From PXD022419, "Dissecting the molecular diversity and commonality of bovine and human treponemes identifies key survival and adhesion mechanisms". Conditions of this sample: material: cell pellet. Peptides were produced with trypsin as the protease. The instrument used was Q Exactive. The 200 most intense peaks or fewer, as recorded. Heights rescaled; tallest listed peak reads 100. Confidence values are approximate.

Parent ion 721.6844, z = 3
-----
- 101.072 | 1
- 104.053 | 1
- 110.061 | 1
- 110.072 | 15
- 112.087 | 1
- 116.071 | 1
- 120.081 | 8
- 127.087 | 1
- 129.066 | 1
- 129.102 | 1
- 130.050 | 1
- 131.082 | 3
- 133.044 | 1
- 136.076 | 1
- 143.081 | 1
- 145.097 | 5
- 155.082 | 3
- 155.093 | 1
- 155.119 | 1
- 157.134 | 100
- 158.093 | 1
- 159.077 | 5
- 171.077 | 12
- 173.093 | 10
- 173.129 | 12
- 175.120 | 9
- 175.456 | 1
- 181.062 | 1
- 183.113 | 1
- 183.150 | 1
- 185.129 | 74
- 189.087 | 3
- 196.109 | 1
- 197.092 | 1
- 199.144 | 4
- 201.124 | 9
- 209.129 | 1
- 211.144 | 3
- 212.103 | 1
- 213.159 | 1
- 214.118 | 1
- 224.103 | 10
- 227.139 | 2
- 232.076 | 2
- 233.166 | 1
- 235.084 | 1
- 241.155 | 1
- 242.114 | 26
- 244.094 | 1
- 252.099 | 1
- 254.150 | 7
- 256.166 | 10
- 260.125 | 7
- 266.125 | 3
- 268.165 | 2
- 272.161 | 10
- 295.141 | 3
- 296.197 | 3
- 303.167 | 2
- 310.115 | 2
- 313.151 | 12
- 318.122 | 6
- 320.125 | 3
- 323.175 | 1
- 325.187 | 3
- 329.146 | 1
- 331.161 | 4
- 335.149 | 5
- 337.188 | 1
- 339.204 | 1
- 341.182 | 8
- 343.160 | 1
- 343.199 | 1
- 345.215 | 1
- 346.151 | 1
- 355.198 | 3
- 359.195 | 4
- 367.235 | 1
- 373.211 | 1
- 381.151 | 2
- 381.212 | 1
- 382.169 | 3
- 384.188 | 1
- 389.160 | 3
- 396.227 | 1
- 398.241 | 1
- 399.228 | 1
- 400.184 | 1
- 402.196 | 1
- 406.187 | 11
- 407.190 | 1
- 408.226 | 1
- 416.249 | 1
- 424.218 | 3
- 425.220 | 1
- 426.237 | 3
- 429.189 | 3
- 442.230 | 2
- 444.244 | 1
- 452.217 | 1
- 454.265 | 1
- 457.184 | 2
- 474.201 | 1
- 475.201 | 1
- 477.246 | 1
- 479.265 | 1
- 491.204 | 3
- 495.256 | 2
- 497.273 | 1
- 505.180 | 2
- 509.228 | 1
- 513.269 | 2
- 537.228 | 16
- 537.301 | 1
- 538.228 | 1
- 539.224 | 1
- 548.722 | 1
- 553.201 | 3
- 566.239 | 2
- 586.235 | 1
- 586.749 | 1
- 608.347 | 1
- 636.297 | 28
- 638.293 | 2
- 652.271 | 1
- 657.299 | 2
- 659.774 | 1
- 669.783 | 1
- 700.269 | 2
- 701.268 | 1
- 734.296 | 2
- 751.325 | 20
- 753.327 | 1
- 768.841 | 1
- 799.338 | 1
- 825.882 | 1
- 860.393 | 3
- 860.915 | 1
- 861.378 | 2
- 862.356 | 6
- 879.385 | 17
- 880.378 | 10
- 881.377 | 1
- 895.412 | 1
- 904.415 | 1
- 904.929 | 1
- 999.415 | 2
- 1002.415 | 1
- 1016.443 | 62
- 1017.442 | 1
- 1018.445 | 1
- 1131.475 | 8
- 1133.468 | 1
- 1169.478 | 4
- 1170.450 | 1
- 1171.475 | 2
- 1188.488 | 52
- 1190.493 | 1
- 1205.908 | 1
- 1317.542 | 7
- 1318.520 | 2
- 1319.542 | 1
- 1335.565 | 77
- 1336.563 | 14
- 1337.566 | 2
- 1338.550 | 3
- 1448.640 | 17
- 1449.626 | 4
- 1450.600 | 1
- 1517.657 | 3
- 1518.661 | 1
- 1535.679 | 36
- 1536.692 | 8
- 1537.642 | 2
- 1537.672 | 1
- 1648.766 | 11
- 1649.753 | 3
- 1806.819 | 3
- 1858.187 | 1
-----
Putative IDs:
1. ALATSALSIFGDHQDVMAC[+57.0215]R (prob. 0.99)
PTMs: carbamidomethylation on C19; Calculated mass: 2162.0249 Da; Mass error: +3.0 ppm; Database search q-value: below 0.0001; Residues whose order the peaks leave open: A1-L2
Labelled peaks:
y1	175.120
y2	335.149
y3	406.187
y4	537.228
y5	636.297
y6	751.325
y7	879.385
y8	1016.443
y9	1131.475
y9++	566.239
y10	1188.488
y11	1335.565
y12	1448.640
y13	1535.679
y14	1648.766
y15++	860.393
y16	1806.819
b2	185.129
b3	256.166
b5	444.244
y1-NH3	158.093
y2-NH3	318.122
y3-NH3	389.160
y6-NH3	734.296
y7-H2O	861.378
y7-NH3	862.356
y8-NH3	999.415
y10-NH3	1171.475
y10-NH3++	586.235
y11-H2O	1317.542
y11-NH3	1318.520
y11-NH3++	659.774
y13-H2O	1517.657
y16-NH3++	895.412
b4-H2O	339.204
b5-H2O	426.237
b6-H2O	497.273
a2	157.134
a5	416.249
internal SA-CO	131.082
internal AT-CO	145.097
internal AT-H2O	155.082
internal SA	159.077
internal TS-H2O	171.077
internal AT	173.093
internal LS-CO	173.129
internal LS-H2O	183.113
internal TS	189.087
internal LS	201.124
internal AC[+57.0215]	232.076
internal ATS-H2O	242.114
internal QD	244.094
internal SAL-H2O	254.150
internal ATS	260.125
internal HQ	266.125
internal SAL	272.161
internal GDH	310.115
internal FGD	320.125
internal ATSA	331.161
internal QDV	343.160
internal SALS	359.195
internal LATS	373.211
internal DHQ	381.151
internal FGDH	457.184
internal QDVM	474.201
imm(Q)	101.072
imm(M)	104.053
imm(H)	110.072
imm(R-NH3)	112.087
imm(F)	120.081
imm(C(cam))	133.044
y3 isotope	407.190
internal QDVM isotope	475.201
y4 isotope	538.228
y8 isotope	1017.442
y8 2nd isotope	1018.445
y11 isotope	1336.563
y11 2nd isotope	1337.566
y13-H2O isotope	1518.661
y13 isotope	1536.692